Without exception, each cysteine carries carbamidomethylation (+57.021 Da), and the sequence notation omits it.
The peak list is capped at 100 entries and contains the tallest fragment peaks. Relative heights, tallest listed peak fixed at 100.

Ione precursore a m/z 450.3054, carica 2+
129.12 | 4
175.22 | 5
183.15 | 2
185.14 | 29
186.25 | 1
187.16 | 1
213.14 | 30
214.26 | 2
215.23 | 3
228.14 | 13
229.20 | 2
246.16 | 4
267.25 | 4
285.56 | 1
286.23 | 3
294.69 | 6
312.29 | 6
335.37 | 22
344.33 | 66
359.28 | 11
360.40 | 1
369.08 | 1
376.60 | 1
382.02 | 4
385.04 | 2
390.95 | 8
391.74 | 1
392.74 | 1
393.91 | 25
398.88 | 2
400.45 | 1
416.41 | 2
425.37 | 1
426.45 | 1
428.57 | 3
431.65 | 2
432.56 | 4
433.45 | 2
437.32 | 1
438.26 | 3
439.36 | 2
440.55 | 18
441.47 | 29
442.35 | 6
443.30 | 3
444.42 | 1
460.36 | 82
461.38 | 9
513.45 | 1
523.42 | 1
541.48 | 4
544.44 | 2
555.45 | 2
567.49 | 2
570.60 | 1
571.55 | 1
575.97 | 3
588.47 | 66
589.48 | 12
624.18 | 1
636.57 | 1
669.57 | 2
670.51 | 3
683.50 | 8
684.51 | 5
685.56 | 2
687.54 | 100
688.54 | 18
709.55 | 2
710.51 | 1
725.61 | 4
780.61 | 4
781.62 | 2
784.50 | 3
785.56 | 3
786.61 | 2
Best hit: LVVKTIAR
Probability: 0.99
Modified residues: none
Molecular formula: C41H78N12O10
Theoretical neutral mass: 898.5964 Da
Error: -0.2 ppm
Explained intensity: 81%
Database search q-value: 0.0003
Protein match: Glutamine synthetase (glnA, P12425)
Residues: 216-223
Species: Bacillus subtilis
Measured neutral mass: 898.596 Da
Residues the ladder does not order: none
What each peak is:
- y_6, 687.54
- y_4, 460.36
- y_6++, 344.33
- y_5, 588.47
- b_2, 213.14
- a_2, 185.14
- parent-H2O++, 441.47
- y_7++, 393.91
- y_6-H2O++, 335.37
- y_6 M+1, 688.54
- b_4, 440.55
- y_2-H2O, 228.14
- y_5 M+1, 589.48
- y_3, 359.28
- y_4 M+1, 461.38
- b_3, 312.29
- y_1, 175.22
- b_5, 541.48
- y_2, 246.16
- b_7, 725.61
- y_6-NH3, 670.51
- y_6-H2O, 669.57
- y_3 M+1, 360.40

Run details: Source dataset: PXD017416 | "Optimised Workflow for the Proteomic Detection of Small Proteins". Organism: Bacillus subtilis subsp. subtilis str. 168. Recorded for this sample: strain: 168 trp+; material: cells (intracellular proteins); extract: Arg-C digest; method: LTQ Orbitrap Elite, CID. Precursor fragmentation: CID. Fragment masses are of low resolution, good to about 0.5 m/z.